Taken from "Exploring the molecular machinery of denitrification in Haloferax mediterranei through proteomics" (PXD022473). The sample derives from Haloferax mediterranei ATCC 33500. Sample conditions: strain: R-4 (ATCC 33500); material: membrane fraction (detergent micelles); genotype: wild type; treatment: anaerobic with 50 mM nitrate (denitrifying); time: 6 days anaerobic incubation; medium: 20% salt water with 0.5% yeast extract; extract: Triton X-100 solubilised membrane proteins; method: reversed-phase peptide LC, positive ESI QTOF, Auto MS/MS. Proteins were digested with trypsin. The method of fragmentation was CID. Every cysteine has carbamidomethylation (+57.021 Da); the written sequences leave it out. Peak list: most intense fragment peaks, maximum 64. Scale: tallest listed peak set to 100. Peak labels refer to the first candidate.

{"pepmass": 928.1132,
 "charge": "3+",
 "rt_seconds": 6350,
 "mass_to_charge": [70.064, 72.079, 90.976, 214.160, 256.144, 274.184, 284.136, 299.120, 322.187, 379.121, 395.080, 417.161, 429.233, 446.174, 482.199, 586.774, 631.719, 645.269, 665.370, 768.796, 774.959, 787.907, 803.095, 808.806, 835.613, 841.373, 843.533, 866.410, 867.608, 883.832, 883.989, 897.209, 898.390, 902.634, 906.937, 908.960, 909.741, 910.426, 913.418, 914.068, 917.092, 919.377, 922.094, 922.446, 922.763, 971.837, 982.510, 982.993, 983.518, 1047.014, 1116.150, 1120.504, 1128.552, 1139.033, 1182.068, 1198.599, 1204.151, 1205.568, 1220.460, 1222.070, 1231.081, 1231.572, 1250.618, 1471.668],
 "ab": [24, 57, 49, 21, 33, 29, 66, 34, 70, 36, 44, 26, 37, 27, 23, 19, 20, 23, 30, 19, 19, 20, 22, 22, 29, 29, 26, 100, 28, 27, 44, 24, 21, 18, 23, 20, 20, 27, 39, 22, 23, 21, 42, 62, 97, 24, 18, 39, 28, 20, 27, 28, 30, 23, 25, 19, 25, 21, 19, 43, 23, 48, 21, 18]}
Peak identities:
322.187: y2
908.960: y16++
982.510: y17++
1047.014: y18++
1128.552: y19++
284.136: b2
1231.081: b22++
1222.070: b22-H2O++
256.144: a2
922.094: p-H2O+++
922.446: p-NH3+++
70.064: imm P
72.079: imm V
1231.572: b22++ iso1
Sequence: WPGGEYEFENDVVSALTRPPTDFR
Confidence: probable
Calculated monoisotopic mass: 2781.3035 Da; Error: +5.1 ppm; Bonds covered: 6 of 23; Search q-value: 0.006; Taxon: Haloferax mediterranei; Residues whose order the peaks leave open: W1-P2, G3-E5, E9-D22, F23-R24